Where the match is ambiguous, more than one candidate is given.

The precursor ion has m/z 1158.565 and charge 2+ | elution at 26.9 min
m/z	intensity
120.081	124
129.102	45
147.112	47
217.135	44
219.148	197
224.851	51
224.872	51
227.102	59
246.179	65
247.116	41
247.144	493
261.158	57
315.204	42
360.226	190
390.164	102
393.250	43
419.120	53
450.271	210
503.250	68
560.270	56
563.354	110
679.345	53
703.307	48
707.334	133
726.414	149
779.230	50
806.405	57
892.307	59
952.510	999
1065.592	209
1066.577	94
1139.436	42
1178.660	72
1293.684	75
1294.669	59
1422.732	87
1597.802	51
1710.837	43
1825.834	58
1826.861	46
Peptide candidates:
1. VFIMDNC(pam)EDIIPEYLGFVK - moderate, 75%
Explained peaks: 120.081 is immonium F | 129.102 is y1-H2O | 147.112 is y1 | 219.148 is a2 | 227.102 is int PE | 246.179 is y2 | 247.144 is b2 | 261.158 is int FI | 360.226 is b3 | 390.164 is int PEY | 393.250 is y3 | 419.120 is int C(pam)ED | 450.271 is y4 | 503.250 is int IPEY | 560.270 is int PEYLG | 563.354 is y5 | 703.307 is b6-NH3 | 707.334 is int PEYLGF | 726.414 is y6 | 952.510 is y8 | 1065.592 is y9 | 1178.660 is y10 | 1293.684 is y11 | 1422.732 is y12 | 1710.837 is y14 | 1825.834 is y15

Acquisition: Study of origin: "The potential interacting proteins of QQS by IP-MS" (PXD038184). Sample organism: Arabidopsis thaliana. Sample conditions: material: anthers; time: flower stage 12-15; extract: immunoprecipitate. Enzyme: trypsin. Data were collected with HCD fragmentation on LTQ.